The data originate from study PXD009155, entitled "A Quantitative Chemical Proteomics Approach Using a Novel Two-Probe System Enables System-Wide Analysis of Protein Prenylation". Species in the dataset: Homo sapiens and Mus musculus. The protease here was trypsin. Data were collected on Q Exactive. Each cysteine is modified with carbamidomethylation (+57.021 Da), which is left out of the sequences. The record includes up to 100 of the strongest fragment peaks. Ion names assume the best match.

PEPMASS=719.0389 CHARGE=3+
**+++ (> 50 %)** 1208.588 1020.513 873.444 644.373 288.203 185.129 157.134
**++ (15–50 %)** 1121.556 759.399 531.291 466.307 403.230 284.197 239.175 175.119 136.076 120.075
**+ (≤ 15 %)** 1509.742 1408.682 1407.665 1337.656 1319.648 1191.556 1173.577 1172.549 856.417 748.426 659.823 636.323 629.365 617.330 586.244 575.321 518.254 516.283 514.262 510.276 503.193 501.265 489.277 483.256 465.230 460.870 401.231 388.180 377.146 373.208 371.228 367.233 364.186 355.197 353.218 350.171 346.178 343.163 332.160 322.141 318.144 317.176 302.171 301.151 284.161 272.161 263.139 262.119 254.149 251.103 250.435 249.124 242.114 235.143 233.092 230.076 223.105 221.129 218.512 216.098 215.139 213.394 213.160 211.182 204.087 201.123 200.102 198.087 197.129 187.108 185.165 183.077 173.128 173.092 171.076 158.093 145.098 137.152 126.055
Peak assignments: y1 +R = 175.119; y2 +L = 288.203; y3 +D = 403.230; y4 +Q = 531.291; y5 +L = 644.373; y6 +D = 759.399; y7 +N = 873.444; y8 +F = 1020.513; y9 +T = 1121.556; y10 +S = 1208.588; b2 +AL = 185.129; b3 +V = 284.197; b7 = 748.426; y1-NH3 = 158.093; y4-NH3 = 514.262; y7-NH3 = 856.417; y10-NH3 = 1191.556; y11-H2O++ = 659.823; b5-H2O = 516.283; b6-H2O = 629.365; a2 = 157.134; internal TA-CO = 145.098; internal TA = 173.092; internal SI-CO = 173.128; internal LV-CO = 185.165; internal IT-H2O = 197.129; internal QS-H2O = 198.087; internal AQ = 200.102; internal SI = 201.123; internal LV = 213.160; internal IT = 215.139; internal QS = 216.098; internal TF-CO = 221.129; internal ND = 230.076; internal YS-H2O = 233.092; internal VY-CO = 235.143; internal TF = 249.124; internal YS = 251.103; internal FN = 262.119; internal VY = 263.139; internal SIT-H2O = 284.161; internal TAQ = 301.151; internal SIT = 302.171; internal VYS-H2O = 332.160; internal NDL = 343.163; internal YSI-H2O = 346.178; internal VYS = 350.171; internal YSI = 364.186; internal SITA = 373.208; internal FND = 377.146; internal TAQS = 388.180; Imm-Y = 136.076
Proposed sequence: ALVYSITAQSTFNDLQDLR - 0.98
Chemical formula: C95H151N25O32
Calculated monoisotopic mass: 2154.0957 Da
Error: -0.4 ppm
Intensity explained: 84%
Peptide ends: one end was not made by the enzyme